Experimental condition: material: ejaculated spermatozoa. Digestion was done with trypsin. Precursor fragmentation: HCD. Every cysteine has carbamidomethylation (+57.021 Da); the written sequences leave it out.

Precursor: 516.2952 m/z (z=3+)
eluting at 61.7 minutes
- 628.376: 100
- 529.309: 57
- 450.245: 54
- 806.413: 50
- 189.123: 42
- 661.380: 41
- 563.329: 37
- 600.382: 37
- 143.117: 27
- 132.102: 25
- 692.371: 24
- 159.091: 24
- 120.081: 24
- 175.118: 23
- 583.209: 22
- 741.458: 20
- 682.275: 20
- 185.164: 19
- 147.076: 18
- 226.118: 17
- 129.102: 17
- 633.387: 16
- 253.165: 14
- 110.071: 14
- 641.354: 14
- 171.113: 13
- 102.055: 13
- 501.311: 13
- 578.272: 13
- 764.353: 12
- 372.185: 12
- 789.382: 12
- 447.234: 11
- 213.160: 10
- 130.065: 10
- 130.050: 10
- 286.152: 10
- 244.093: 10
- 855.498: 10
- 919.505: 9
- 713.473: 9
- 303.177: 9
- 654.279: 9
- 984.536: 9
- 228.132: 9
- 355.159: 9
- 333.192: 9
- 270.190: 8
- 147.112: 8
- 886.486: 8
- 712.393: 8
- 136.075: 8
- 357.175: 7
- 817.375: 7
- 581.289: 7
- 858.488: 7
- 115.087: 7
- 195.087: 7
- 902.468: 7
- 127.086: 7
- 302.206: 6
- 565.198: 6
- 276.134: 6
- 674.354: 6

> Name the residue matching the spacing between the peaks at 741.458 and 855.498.
The residue matching the gap of 114.040 is asparagine (N), residue mass 114.043.

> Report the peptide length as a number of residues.
13 residues in total.

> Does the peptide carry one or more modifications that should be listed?
None to report.

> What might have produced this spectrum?
- RLTSAVINEIFQR, probability 0.99

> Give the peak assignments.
{"102.055": "E immonium", "120.081": "F immonium", "127.086": "b2-NH3++", "143.117": "int AV-CO", "171.113": "int AV", "175.118": "y1+", "185.164": "int VI-CO", "213.160": "int VI", "228.132": "int IN", "244.093": "int NE", "253.165": "b2-NH3+", "270.190": "b2+", "276.134": "int FQ", "286.152": "y2-NH3+", "303.177": "y2+", "357.175": "int INE", "450.245": "y3+", "501.311": "a5+", "529.309": "b5+", "563.329": "y4+", "600.382": "a6+", "628.376": "b6+", "674.354": "y5-H2O+", "692.371": "y5+", "741.458": "b7+", "789.382": "y6-NH3+", "806.413": "y6+", "855.498": "b8+", "902.468": "y7-NH3+", "919.505": "y7+", "984.536": "b9+"}